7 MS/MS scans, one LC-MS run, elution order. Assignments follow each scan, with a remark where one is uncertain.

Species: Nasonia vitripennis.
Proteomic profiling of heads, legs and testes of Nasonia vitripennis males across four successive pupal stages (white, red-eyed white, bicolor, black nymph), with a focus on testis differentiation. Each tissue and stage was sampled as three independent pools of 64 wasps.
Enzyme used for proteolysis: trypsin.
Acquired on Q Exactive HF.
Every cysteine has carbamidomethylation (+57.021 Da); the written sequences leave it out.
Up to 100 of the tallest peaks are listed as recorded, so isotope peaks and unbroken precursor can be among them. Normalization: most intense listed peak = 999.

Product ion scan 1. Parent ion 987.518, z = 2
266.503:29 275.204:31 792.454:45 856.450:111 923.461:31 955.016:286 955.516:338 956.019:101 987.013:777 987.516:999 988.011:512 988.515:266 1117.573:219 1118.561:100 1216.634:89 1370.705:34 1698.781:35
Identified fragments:
- y2, 275.204
- y10, 1117.573
- y11, 1216.634
- b8, 856.450
- precursor-64^2, 955.016
- precursor^2, 987.013
- precursor-64^2 13C, 955.516
- precursor-64^2 13C2, 956.019
- precursor^2 13C, 987.516
- precursor^2 13C2, 988.011
- precursor^2 13C3, 988.515
Candidate: KGEPVM[Oxidation]VVPTISDEEAKK isolated at M+1, low

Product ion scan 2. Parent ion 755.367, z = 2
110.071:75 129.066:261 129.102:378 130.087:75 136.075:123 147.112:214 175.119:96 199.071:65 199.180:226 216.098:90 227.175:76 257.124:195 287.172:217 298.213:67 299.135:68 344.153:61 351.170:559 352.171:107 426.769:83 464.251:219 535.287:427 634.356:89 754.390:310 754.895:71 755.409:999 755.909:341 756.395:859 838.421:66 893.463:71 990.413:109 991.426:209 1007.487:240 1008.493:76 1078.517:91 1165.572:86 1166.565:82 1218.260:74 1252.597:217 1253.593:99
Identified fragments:
- y1, 147.112
- y3, 351.170
- y4, 464.251
- y5, 535.287
- y6, 634.356
- y8, 893.463
- y9, 1007.487
- y10, 1078.517
- y11, 1165.572
- y12, 1252.597
- b2, 129.066
- b3, 257.124
- b4, 344.153
- y1-18, 129.102
- y1-17, 130.087
- y3-64, 287.172
- int(QS), 216.098
- y3 13C, 352.171
- y9 13C, 1008.493
- y12 13C, 1253.593
Candidate: GAQSSANCVVAIGM[Oxidation]K isolated at M+1, high
Modified residues: oxidation on M14 | Chemical formula: C60H105N19O22S2 | Monoisotopic mass: 1507.7123 Da | Matched intensity: 49% | Taxon: Nasonia vitripennis | Order not shown by the fragments: G1-A2, C8-V9, G13-M14

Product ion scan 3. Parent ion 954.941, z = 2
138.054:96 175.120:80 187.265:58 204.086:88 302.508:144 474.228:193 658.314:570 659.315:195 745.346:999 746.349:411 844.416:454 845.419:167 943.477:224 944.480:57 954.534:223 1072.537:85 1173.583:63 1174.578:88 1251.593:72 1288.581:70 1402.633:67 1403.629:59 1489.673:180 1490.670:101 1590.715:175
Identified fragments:
- y1, 175.120
- y4, 474.228
- y6, 658.314
- y7, 745.346
- y8, 844.416
- y9, 943.477
- y10, 1072.537
- y11, 1173.583
- y12, 1288.581
- y13, 1402.633
- y14, 1489.673
- y15, 1590.715
- y6 13C, 659.315
- y7 13C, 746.349
- y8 13C, 845.419
- y9 13C, 944.480
- y11 13C, 1174.578
- y13 13C, 1403.629
- y14 13C, 1490.670
Candidate: LGM[Oxidation]TSNDTEVVSPSPSDR isolated at M+1, high
Modified residues: oxidation on M3 | Chemical formula: C76H126N22O33S | Monoisotopic mass: 1906.8578 Da | Matched intensity: 86% | Taxon: Nasonia vitripennis | Order not shown by the fragments: L1-M3, P13-S14, P15-D17

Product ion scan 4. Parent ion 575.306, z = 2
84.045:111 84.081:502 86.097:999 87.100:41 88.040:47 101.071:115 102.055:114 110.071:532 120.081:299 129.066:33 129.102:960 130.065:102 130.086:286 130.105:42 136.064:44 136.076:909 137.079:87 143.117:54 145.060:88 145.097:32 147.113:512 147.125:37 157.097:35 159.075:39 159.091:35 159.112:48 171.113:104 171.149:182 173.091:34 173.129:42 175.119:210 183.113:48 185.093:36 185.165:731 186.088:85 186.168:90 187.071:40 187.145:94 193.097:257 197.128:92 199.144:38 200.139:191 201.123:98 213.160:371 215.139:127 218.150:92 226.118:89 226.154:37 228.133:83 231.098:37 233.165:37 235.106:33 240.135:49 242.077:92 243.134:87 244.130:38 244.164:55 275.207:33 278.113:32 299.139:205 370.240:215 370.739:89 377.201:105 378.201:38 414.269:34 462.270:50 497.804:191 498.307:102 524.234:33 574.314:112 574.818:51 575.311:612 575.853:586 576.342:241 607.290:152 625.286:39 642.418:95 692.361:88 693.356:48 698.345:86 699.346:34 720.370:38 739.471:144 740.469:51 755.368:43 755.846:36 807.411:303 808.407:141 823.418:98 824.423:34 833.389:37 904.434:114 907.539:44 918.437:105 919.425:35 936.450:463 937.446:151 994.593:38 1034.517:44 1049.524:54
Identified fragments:
- y1, 147.113
- y3, 377.201
- y5, 607.290
- y6, 720.370
- y7, 807.411
- y8, 936.450
- y9, 1049.524
- b2, 213.160
- y1-18, 129.102
- y1-17, 130.086
- y8-18, 918.437
- y8-17, 919.425
- a2, 185.165
- immonium E-18, 84.045
- immonium K-17, 84.081
- immonium L/I, 86.097
- immonium E, 102.055
- immonium L/I 13C, 87.100
- y1-18 13C, 130.105
- a2 13C, 186.168
- y3 13C, 378.201
- y8 13C, 937.446
Candidate: VLESLTETEK isolated at M+1, high
Modified residues: none | Chemical formula: C49H85N11O20 | Monoisotopic mass: 1147.5972 Da | Matched intensity: 42% | Order not shown by the fragments: T6-E7, T8-E9

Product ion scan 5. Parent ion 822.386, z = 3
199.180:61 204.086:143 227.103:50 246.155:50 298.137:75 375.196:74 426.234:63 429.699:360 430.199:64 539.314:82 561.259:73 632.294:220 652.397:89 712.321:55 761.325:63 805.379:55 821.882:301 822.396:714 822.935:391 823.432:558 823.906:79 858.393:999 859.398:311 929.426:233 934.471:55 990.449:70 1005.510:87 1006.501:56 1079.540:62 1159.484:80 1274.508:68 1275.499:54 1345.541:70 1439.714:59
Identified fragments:
- y2, 246.155
- y3, 375.196
- y5, 561.259
- y6, 632.294
- y8, 858.393
- y8^2, 429.699
- y9, 929.426
- y11, 1159.484
- y12, 1274.508
- y13, 1345.541
- b5, 539.314
- b6, 652.397
- int(PE), 227.103
- int(PAE), 298.137
- int(PAEK), 426.234
- y8^2 13C, 430.199
- y8 13C, 859.398
Candidate: LPAEKLPQDQADDDAPEAADEAR, high
Modified residues: none | Chemical formula: C102H161N29O42 | Monoisotopic mass: 2464.1354 Da | Matched intensity: 51% | Taxon: Nasonia vitripennis | Order not shown by the fragments: L1-K5, P7-Q10, P16-E17, A19-D20, A22-R23

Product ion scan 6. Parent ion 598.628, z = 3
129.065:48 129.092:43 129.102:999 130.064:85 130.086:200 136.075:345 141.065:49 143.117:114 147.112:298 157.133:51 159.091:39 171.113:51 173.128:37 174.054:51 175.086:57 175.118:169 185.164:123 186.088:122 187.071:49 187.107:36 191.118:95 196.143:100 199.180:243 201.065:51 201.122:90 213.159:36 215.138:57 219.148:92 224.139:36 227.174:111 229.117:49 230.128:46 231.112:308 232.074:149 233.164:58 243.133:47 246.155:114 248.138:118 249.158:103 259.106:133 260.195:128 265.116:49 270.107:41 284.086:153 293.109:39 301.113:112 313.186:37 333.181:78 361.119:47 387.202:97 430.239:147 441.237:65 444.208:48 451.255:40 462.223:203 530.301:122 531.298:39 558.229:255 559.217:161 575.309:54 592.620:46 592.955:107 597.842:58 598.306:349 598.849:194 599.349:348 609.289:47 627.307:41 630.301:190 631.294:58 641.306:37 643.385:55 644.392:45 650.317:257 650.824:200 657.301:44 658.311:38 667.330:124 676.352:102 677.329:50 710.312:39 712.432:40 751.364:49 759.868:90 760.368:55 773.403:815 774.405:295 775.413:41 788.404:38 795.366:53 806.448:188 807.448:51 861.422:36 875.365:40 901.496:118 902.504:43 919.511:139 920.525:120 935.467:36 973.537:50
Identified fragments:
- y1, 147.112
- y3, 333.181
- y4, 462.223
- y5, 575.309
- y6, 676.352
- y7, 773.403
- y7^2, 387.202
- y8, 901.496
- y8^2, 451.255
- y11^2, 667.330
- b13^2, 759.868
- y1-18, 129.102
- y1-17, 130.086
- y4-18, 444.208
- b2-17, 259.106
- b5-18, 558.229
- b5-17, 559.217
- b6-18, 657.301
- b7-18, 875.365
- b13-17^2, 751.364
- a2, 248.138
- precursor-18^3, 592.620
- precursor-17^3, 592.955
- int(GQD), 301.113
- int(PTIE), 441.237
- immonium W, 159.091
- b13^2 13C, 760.368
- y7 13C, 774.405
- y7 13C2, 775.413
- y8 13C, 902.504
Candidate: QFGQDVW[Dioxidation]KPTIEGEK, fairly high
Modified residues: dioxidation on W7 | Chemical formula: C80H120N20O27 | Monoisotopic mass: 1792.8632 Da | Matched intensity: 42% | Taxon: Nasonia vitripennis | Order not shown by the fragments: Q1-Q4, D5-W7

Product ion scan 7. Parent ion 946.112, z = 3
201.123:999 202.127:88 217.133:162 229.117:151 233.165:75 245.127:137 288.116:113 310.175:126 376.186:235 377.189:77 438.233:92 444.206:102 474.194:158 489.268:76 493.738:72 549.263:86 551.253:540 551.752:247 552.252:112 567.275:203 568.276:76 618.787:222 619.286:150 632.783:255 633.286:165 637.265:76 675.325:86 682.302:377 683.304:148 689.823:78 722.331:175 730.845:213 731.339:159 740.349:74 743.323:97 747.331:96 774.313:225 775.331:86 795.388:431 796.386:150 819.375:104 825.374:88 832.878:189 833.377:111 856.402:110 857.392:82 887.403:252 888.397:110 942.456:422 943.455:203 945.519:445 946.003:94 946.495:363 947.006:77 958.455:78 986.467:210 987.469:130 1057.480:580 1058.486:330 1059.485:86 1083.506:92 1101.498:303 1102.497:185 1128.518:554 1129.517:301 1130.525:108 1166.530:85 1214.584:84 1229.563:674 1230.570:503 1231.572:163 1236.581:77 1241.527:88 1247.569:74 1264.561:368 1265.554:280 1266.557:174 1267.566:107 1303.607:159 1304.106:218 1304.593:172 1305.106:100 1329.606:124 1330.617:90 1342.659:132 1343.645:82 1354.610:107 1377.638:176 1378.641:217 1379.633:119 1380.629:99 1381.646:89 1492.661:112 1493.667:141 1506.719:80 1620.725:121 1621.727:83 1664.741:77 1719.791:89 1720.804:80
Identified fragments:
- y2, 310.175
- y3, 438.233
- y4, 567.275
- y5, 682.302
- y6, 795.388
- y7, 942.456
- y8, 1057.480
- y9, 1128.518
- y10, 1229.563
- y11, 1342.659
- y13, 1620.725
- y14, 1719.791
- y21^2, 1303.607
- b2, 229.117
- b10, 1214.584
- b11, 1329.606
- b12, 1492.661
- y4-18, 549.263
- a2, 201.123
- int(PF-28), 217.133
- int(PF), 245.127
- int(TAD), 288.116
- int(DFL), 376.186
- int(PFND), 474.194
- int(PFNDYH), 774.313
- a2 13C, 202.127
- int(DFL) 13C, 377.189
- y4 13C, 568.276
- y5 13C, 683.304
- y6 13C, 796.386
- y7 13C, 943.455
- y8 13C, 1058.486
- y8 13C2, 1059.485
- y9 13C, 1129.517
- y9 13C2, 1130.525
- y10 13C, 1230.570
- y10 13C2, 1231.572
- y21^2 13C, 1304.106
- b11 13C, 1330.617
- b12 13C, 1493.667
- y13 13C, 1621.727
- y14 13C, 1720.804
Candidate: DIPFNDYHLVDYLTADFLDEQYK isolated at M+2, high
Modified residues: none | Chemical formula: C132H184N28O42 | Monoisotopic mass: 2833.3123 Da | Matched intensity: 52% | Taxon: Nasonia vitripennis | Order not shown by the fragments: D1-I2, P3-L9, Y22-K23